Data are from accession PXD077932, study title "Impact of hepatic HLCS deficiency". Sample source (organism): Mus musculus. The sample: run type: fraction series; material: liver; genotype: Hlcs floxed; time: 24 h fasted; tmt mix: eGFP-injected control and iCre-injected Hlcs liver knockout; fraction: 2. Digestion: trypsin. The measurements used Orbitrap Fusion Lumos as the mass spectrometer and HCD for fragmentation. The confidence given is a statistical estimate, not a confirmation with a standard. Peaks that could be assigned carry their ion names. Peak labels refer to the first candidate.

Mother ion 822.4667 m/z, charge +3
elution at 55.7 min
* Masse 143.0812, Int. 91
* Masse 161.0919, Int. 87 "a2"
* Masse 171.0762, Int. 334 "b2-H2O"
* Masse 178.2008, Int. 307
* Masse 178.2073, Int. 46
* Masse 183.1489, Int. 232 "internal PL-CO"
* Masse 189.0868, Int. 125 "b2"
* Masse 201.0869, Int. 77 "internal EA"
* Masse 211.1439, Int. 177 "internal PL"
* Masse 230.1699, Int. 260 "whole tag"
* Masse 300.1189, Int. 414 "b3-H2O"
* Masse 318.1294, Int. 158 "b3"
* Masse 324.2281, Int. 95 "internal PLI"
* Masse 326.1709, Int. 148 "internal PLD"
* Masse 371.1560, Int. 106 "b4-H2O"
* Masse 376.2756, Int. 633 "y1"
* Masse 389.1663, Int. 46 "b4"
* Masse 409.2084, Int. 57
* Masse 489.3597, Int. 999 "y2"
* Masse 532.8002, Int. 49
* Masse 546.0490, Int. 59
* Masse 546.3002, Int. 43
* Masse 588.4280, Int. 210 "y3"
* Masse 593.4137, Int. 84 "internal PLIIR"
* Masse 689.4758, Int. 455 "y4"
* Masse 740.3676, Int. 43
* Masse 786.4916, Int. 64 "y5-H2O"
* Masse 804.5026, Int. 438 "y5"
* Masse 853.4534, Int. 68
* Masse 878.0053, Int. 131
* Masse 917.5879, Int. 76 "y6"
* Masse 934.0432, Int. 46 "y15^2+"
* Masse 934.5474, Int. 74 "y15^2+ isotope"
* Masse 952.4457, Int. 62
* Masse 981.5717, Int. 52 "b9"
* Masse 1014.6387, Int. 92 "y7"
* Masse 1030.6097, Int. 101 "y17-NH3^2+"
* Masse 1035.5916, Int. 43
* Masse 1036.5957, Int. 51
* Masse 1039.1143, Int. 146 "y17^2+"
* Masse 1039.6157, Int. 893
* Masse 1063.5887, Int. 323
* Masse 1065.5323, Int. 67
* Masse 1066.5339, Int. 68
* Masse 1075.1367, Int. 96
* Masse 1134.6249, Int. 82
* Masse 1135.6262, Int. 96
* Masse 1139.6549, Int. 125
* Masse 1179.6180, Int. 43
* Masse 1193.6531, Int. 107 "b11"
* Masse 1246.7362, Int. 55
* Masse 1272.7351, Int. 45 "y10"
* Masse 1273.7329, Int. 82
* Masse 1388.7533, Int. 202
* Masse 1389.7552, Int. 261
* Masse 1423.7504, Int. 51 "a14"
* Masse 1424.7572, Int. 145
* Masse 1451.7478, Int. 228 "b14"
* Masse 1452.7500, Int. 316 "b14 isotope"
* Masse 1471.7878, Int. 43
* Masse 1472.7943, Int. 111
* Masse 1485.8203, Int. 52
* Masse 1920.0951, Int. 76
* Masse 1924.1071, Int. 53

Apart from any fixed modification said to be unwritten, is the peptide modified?
The answer is yes: a TMT 6/10/11-plex tag on K21.

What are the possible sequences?
STEAPLIIRPDSGNPLDTVLK[+229.1629]
Estimated probability: 99%

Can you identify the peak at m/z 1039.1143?
The ion at m/z 1039.1143 is y17^2+, corresponding to the last 17 residues (PLIIRPDSGNPLDTVLK), charge 2+.

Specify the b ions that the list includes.
b2, b3, b4, b9, b11 and b14.

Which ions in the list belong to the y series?
y1, y2, y3, y4, y5, y6, y7, y10, y15 and y17.

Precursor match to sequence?
By calculation the m/z is 822.4653, which means an error of +1.7 ppm.